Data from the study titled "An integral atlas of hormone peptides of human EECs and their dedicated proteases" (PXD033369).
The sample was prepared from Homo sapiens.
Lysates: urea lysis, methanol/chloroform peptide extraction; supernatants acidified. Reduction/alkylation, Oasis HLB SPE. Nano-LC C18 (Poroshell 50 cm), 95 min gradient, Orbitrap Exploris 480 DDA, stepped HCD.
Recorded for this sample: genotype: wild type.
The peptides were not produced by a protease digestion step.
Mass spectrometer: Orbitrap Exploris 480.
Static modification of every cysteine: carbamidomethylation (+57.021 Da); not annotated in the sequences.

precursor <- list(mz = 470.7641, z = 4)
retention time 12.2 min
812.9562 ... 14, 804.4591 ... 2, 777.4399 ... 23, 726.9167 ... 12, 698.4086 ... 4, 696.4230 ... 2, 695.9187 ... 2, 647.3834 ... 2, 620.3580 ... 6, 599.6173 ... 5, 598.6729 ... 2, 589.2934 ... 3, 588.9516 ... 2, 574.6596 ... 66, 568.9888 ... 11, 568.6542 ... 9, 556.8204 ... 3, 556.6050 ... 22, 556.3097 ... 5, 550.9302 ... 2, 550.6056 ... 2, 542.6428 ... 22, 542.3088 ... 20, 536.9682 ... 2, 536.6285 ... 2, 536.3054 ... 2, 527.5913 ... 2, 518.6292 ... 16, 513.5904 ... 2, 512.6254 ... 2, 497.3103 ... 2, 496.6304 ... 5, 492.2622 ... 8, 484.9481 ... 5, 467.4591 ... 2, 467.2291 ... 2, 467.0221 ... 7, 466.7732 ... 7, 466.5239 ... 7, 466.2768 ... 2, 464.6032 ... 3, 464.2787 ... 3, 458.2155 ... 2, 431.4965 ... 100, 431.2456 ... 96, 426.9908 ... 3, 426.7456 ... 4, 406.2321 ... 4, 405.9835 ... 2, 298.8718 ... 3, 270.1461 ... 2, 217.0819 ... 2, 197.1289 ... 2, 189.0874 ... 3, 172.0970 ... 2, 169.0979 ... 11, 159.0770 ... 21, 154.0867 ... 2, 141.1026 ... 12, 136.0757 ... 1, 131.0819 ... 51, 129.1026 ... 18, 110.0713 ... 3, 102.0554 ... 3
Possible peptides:
#1 SAPATGGVKKPHRYRPGT, probability 99%
Modifications: none | Monoisotopic mass: 1879.0177 Da | Precursor error: +5.1 ppm | Bonds covered: 10 of 17 | Observed mass: 1879.027 Da | Order taken from the database: S1-A2, G7-V8, P11-R15, G17-T18
Peak annotations:
m/z 492.2622: y8++
m/z 556.3097: y9++ +K
m/z 620.3580: y10++ +K
m/z 698.4086: y12++ +GV
m/z 726.9167: y13++ +G
m/z 484.9481: y13+++
m/z 777.4399: y14++ +T
m/z 518.6292: y14+++
m/z 812.9562: y15++ +A
m/z 542.3088: y15+++
m/z 574.6596: y16+++ +P
m/z 431.2456: y16++++
m/z 159.0770: b2+ +SA
m/z 536.3054: b15+++
m/z 568.6542: b16+++ +P
m/z 102.0554: y1-H2O+
m/z 467.2291: b6-H2O+
m/z 131.0819: a2+
m/z 141.1026: AP-CO internal
m/z 169.0979: AP internal
m/z 270.1461: PAT internal
m/z 110.0713: imm(H)
m/z 136.0757: imm(Y)
m/z 431.4965: y16++++ 13C
m/z 542.6428: y15+++ 13C
m/z 568.9888: b16+++ 13C